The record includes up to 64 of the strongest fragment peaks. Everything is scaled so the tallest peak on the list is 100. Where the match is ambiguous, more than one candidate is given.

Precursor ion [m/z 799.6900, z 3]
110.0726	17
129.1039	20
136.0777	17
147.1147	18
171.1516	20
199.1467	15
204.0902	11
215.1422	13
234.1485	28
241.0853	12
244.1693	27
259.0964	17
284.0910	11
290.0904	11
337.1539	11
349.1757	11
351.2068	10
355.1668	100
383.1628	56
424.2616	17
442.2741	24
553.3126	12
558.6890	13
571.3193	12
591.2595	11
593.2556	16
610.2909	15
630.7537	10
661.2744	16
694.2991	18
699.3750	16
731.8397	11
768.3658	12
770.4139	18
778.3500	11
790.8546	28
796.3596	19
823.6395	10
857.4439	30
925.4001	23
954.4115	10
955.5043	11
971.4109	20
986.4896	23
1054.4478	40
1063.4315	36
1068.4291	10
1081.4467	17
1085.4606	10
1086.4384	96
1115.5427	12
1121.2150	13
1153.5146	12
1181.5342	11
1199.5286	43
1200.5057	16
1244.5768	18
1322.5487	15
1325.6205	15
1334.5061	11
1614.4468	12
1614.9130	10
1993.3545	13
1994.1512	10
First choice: TPPQDDAAEEVEEESAQEPTPK
Posterior probability: 99%
Alternative assignments: none
Modifications: none
Chemical formula: C99H153N25O44
Monoisotopic mass: 2396.0503 Da
Precursor error: -0.9 ppm
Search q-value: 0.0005
From protein: Regulator of chromosome condensation (Rcc1, P25171)
Neutral mass: 2396.048 Da
Order taken from the database: T1-A8, P19-T20
Annotation: y1-H2O 129.1039; y1 147.1147; y2 244.1693; internal-QEP-H2O 337.1539; internal-QEP 355.1668; y4-H2O 424.2616; y4 442.2741; y5-H2O 553.3126; y5 571.3193; y6 699.3750; a8 768.3658; y7 770.4139; b8-H2O 778.3500; b8 796.3596; y8 857.4439; b9 925.4001; y9 986.4896; b10 1054.4478; y10 1115.5427; b11 1153.5146; y11 1244.5768; y12-H2O 1325.6205

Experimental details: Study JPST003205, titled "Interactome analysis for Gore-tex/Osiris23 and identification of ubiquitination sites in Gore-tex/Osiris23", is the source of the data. Origin (species): Drosophila melanogaster. Sample details: strain: Schneider 2 (S2) cells; material: cultured cells; medium: Sf-900II serum-free medium. Digestion: trypsin.